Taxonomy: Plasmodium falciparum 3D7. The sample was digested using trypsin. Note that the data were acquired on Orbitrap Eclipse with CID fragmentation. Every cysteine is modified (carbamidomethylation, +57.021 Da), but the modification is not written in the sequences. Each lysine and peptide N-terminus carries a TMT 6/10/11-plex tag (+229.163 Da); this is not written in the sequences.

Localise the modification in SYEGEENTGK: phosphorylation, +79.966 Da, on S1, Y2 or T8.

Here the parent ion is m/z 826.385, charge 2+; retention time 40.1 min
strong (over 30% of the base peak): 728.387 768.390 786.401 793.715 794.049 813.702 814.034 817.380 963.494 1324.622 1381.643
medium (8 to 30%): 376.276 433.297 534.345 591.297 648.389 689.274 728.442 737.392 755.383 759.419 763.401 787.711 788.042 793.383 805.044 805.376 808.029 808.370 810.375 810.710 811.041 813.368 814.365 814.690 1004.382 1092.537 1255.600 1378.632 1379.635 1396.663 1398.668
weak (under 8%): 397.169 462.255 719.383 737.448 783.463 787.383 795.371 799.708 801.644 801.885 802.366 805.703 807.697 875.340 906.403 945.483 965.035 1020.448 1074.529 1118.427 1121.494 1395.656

So it is S1: S(+79.97)YEGEENTGK. With the modification on S1 there is a fit to b1 at 397.169 and y9 at 1255.600; with it on Y2 there is not. Looking at y4 at 648.389, y7 at 963.494 and y9 at 1255.600, the match is with S1, not with T8.

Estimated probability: 99%
Assigned peaks: 376.276 [y1], 397.169 [b1], 433.297 [y2], 462.255 [b2-H3PO4], 534.345 [y3], 591.297 [b3-H3PO4], 648.389 [y4], 689.274 [b3], 759.419 [y5-H2O], 817.380 [parent-H2O 2+], 875.340 [b5], 906.403 [b6-H3PO4], 945.483 [y7-H2O], 963.494 [y7], 1004.382 [b6], 1020.448 [b7-H3PO4], 1074.529 [y8-H2O], 1092.537 [y8], 1118.427 [b7], 1121.494 [b8-H3PO4], 1255.600 [y9]